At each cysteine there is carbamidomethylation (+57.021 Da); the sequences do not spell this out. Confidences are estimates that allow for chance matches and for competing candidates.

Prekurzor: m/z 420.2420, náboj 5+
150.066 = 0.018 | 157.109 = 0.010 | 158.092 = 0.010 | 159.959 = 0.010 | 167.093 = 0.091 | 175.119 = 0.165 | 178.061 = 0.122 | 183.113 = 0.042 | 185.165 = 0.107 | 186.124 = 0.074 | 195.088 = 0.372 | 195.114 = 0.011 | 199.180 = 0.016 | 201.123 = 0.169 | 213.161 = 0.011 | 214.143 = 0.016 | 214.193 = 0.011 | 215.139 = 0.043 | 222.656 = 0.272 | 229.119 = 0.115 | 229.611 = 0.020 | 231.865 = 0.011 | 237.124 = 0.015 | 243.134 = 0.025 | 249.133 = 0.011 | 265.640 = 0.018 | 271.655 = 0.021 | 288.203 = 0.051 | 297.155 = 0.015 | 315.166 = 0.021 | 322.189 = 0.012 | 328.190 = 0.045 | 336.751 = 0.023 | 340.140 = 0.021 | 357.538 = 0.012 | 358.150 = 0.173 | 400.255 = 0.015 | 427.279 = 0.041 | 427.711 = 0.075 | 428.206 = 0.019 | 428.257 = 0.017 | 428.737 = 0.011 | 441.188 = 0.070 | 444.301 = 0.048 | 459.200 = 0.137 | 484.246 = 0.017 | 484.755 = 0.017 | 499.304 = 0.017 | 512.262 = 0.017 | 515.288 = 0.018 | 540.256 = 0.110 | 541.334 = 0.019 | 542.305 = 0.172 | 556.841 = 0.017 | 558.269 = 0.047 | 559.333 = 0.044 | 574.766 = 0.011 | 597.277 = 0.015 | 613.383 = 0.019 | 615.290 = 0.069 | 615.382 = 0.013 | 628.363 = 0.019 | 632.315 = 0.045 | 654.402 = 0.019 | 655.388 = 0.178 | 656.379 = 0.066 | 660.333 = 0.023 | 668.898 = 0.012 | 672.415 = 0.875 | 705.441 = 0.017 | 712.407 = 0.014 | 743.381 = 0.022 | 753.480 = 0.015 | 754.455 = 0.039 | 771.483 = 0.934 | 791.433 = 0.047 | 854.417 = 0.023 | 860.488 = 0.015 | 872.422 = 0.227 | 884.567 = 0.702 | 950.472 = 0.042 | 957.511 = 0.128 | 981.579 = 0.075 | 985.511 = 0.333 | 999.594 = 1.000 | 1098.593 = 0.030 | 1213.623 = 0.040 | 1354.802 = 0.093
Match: GHYTVGKEIIDLVLDRIR (prob. 0.50); GHYTVGKELIDLVLDRIR (prob. 0.50)
Measured neutral mass: 2096.174 Da
Labelled peaks, assuming the first: y8 at 999.594 | y6 at 771.483 | y5 at 672.415 | y7 at 884.567 | b2 at 195.088 | b9 at 985.511 | y3(2+) at 222.656 | b8 at 872.422 | y5-NH3 at 655.388 | b3 at 358.150 | y4-NH3 at 542.305 | int(TV) at 201.123 | y1 at 175.119 | b4 at 459.200 | a9 at 957.511 | int(ID) at 229.119 | b5-H2O at 540.256 | int(LV-CO) at 185.165 | y11 at 1354.802 | a2 at 167.093 | b8-H2O(2+) at 427.711 | y8-H2O at 981.579 | int(GK) at 186.124 | b4-H2O at 441.188 | b6 at 615.290 | y2 at 288.203 | y3 at 444.301 | b5 at 558.269 | y4 at 559.333 | int(EI-CO) at 215.139 | int(TV-H2O) at 183.113 | y3-NH3 at 427.279 | b11 at 1213.623 | y6-NH3 at 754.455 | b10 at 1098.593 | int(EI) at 243.134 | b8-H2O at 854.417 | b7 at 743.381 | b3-H2O at 340.140 | y4-NH3(2+) at 271.655 | int(GKE) at 315.166 | b8-NH3(2+) at 428.206 | y10(2+) at 613.383 | y5-H2O at 654.402 | y9(2+) at 556.841 | b9-H2O(2+) at 484.246 | y3-NH3(2+) at 214.143 | b6-H2O at 597.277 | int(GKE-H2O) at 297.155 | y6-H2O at 753.480 | y11-H2O(2+) at 668.898 | int(LV) at 213.161 | y1-H2O at 157.109 | y1-NH3 at 158.092

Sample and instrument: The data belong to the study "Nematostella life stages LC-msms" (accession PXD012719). Sample from Nematostella vectensis. Enzyme: trypsin. Spectrometer: Q Exactive. Peaks come from MaxQuant's processed lists, in which most multiply charged fragments are given as 1+.